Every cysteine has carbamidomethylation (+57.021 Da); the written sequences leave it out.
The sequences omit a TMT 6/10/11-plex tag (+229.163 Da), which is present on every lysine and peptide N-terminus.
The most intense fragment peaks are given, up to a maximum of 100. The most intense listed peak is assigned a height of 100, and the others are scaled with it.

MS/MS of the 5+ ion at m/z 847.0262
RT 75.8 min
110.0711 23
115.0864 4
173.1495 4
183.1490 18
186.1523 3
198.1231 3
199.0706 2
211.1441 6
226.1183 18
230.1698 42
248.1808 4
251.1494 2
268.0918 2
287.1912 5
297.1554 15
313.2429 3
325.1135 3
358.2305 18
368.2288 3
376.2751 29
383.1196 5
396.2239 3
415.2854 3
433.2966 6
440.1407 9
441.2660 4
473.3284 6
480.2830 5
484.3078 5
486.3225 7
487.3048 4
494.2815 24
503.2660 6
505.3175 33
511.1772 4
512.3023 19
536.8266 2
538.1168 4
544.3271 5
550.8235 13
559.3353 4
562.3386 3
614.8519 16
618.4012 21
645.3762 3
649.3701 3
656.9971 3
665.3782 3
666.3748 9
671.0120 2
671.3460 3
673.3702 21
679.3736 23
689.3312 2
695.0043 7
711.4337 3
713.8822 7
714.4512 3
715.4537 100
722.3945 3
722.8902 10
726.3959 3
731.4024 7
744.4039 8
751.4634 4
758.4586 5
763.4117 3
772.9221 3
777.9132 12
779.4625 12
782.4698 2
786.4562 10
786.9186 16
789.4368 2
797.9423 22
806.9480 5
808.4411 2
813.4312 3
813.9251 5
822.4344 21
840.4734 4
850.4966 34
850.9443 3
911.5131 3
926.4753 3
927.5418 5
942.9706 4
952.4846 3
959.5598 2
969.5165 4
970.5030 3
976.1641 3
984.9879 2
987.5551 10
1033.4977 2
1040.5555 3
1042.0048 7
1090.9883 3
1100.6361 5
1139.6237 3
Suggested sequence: GPGAPGLAHLQESQAGS[+79.9663]DT[+79.9663]DVEEGKAPQAVPLEK
Assignment confidence: fair
Next best: GPGAPGLAHLQES[+79.9663]QAGSDT[+79.9663]DVEEGKAPQAVPLEK (speculative); GPGAPGLAHLQES[+79.9663]QAGS[+79.9663]DTDVEEGKAPQAVPLEK (speculative)
These differ only in where the modification sits.
Protein's organism: Homo sapiens
Precursor neutral mass: 4230.095 Da
Marked peaks for the leading candidate: 376.2751 is y1, 505.3175 is y2, 618.4012 is y3, 715.4537 is y4, 358.2305 is y4++, 927.5418 is y13++, 287.1912 is b1, 441.2660 is b3, 512.3023 is b4, 666.3748 is b6, 779.4625 is b7, 850.4966 is b8, 987.5551 is b9, 494.2815 is b9++, 1100.6361 is b10, 550.8235 is b10++, 614.8519 is b11++, 679.3736 is b12++, 722.8902 is b13++, 786.9186 is b14++, 822.4344 is b15++, 850.9443 is b16++, 487.3048 is y2-H2O, 713.8822 is b13-H2O++, 777.9132 is b14-H2O++, 813.4312 is b15-H2O++, 813.9251 is b15-NH3++, 942.9706 is b18-H3PO4++, 1090.9883 is b20-H3PO4++, 484.3078 is a4, 751.4634 is a7, 959.5598 is a9, 183.1490 is internal-PL-CO, 198.1231 is internal-PQ-CO, 211.1441 is internal-PL, 226.1183 is internal-PQ, 251.1494 is internal-HL, 297.1554 is internal-APQ, 396.2239 is internal-PQAV, 415.2854 is internal-GK, 486.3225 is internal-GKA, 544.3271 is internal-EGK, 673.3702 is internal-EEGK, 110.0711 is imm. H, 230.1698 is intact tag

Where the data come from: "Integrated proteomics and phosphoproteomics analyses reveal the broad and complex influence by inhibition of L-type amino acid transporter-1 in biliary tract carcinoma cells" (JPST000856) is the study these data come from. Sample organism: Homo sapiens. Sample conditions: strain: HuCCT1; material: biliary tract cancer cells; extract: IMAC phosphopeptide enrichment. Digestion enzyme: trypsin. MS instrument: Q Exactive.